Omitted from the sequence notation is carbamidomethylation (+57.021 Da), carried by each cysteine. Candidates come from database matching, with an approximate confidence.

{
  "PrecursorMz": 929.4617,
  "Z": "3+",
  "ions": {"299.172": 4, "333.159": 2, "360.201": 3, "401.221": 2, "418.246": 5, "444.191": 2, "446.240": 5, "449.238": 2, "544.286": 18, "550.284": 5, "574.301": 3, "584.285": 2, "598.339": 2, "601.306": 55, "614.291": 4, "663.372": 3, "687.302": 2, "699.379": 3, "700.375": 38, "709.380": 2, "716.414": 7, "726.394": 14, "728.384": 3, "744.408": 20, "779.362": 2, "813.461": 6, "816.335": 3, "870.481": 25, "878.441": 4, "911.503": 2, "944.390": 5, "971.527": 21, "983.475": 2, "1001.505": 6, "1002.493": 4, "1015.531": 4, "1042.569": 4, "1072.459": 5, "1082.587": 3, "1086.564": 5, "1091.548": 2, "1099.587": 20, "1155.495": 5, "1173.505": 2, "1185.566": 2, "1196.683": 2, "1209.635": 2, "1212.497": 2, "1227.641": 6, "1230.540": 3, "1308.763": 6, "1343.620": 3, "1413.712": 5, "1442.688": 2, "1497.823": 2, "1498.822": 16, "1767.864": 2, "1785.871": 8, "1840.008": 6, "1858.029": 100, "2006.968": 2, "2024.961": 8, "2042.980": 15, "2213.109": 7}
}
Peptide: GFAGLQGLP[Oxidation]GSP[Oxidation]GTTGEQGATGIVGPSGQR
Estimated confidence: 70%
Precursor neutral mass: 2785.363 Da
Marked peaks: 360.201 = y3; 544.286 = y5; 601.306 = y6; 700.375 = y7; 813.461 = y8; 870.481 = y9; 971.527 = y10; 1042.569 = y11; 1099.587 = y12; 1227.641 = y13; 1413.712 = y15; 1785.871 = y19; 2042.980 = y22; 2213.109 = y24; 333.159 = b4; 446.240 = b5; 574.301 = b6; 744.408 = b8; 1001.505 = b11; 584.285 = y6-NH3; 1209.635 = y13-H2O; 1767.864 = y19-H2O; 2024.961 = y22-H2O; 614.291 = b7-NH3; 726.394 = b8-H2O; 418.246 = a5; 716.414 = a8; 299.172 = int GLQ

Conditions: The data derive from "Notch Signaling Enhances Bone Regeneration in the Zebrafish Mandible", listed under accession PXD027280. Material from Danio rerio was analysed. The study asks how Notch signaling affects bone regeneration after mandibular injury in zebrafish, using pharmacological Notch inhibition and conditional transgenic Notch stimulation. Proteomics of the regenerating mandible tissue was used to examine how Notch shapes the metabolic landscape of the callus. Sample details: material: regenerating mandible tissue. The proteins had been digested by trypsin. Measured on Q Exactive HF. Where isotope peaks gave a fragment's charge, it was converted to its singly charged m/z.